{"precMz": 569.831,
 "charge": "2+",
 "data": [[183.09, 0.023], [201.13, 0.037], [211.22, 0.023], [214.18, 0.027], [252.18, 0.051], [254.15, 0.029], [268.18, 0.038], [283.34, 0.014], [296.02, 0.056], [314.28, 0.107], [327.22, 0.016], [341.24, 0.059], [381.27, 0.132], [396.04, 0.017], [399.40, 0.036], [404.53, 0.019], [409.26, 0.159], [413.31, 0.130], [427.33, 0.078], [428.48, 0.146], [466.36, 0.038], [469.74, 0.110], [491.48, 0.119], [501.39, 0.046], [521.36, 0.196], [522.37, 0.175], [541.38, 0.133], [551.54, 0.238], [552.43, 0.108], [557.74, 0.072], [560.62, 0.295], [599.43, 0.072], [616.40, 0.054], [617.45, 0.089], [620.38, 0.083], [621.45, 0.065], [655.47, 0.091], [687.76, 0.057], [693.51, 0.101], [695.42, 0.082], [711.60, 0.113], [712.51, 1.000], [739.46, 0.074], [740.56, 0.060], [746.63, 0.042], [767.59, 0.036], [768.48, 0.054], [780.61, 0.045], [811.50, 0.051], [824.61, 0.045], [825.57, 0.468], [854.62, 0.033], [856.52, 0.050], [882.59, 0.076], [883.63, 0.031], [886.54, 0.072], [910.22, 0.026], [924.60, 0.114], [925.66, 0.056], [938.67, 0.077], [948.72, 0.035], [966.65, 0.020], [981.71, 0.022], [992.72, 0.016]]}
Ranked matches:
1. EAIIGNLSSVK(+8.01) | 99%
Mods: a heavy SILAC label on K11 | Backbone bonds with an ion: 8 of 10 | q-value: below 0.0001 | Protein match: S-formylglutathione hydrolase (estA, A0A0H3KFB7) | Residues: 164-174 | Species: Staphylococcus aureus | Measured neutral mass: 1137.647 Da | Order not shown by the fragments: E1-A2, V10-K11
Explained peaks:
  254.15 y2
  341.24 y3
  428.48 y4
  541.38 y5
  655.47 y6
  712.51 y7
  825.57 y8
  413.31 y8²⁺
  938.67 y9
  469.74 y9²⁺
  201.13 b2
  314.28 b3
  427.33 b4
  711.60 b7
  695.42 y7-NH3
  992.72 y10-NH3
  183.09 b2-H2O
  409.26 b4-H2O
  466.36 b5-H2O
  693.51 b7-H2O
  780.61 b8-H2O
  966.65 b10-H2O
  399.40 a4

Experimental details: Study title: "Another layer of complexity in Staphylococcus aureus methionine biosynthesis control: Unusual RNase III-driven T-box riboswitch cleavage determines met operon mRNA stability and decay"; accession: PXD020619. The sample comes from Staphylococcus aureus subsp. aureus str. Newman. Sample details: strain: Newman; material: cells; medium: chemically defined medium without methionine; treatment: methionine addition after methionine deprivation; dose: 10 mM methionine. Protease used: trypsin. Expect fragment mass errors of up to 0.5 m/z.